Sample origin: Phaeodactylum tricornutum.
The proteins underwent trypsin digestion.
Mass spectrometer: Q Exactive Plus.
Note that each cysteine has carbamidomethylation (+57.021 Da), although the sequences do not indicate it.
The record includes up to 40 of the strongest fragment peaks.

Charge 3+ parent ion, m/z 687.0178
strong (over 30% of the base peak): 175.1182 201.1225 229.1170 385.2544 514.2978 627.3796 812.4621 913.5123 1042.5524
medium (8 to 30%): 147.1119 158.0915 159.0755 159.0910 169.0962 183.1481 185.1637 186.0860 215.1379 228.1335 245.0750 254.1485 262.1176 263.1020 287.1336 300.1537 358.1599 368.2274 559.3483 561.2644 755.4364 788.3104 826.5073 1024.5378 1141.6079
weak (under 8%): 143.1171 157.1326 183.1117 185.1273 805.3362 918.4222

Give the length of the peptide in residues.
Number of residues: 18.

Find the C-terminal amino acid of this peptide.
Residue: arginine (R).

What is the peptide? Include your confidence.
1) DLANFDELVETGQLEPIR (firm)

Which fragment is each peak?
157.1326 → internal LA-CO
158.0915 → y1-NH3
159.0755 → internal TG
175.1182 → y1
185.1273 → internal LA
186.0860 → internal AN
201.1225 → a2
229.1170 → b2
245.0750 → internal DE
262.1176 → internal NF
263.1020 → internal FD
287.1336 → internal TGQ
300.1537 → b3
358.1599 → internal DEL
368.2274 → y3-NH3
385.2544 → y3
514.2978 → y4
561.2644 → b5
627.3796 → y5
755.4364 → y6
788.3104 → b7-NH3
805.3362 → b7
812.4621 → y7
913.5123 → y8
918.4222 → b8
1024.5378 → y9-H2O
1042.5524 → y9
1141.6079 → y10

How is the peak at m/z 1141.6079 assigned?
Peak m/z 1141.6079 -> y10: the last 10 residues (VETGQLEPIR), charge 1+.

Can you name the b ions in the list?
b2, b3, b5, b7 and b8.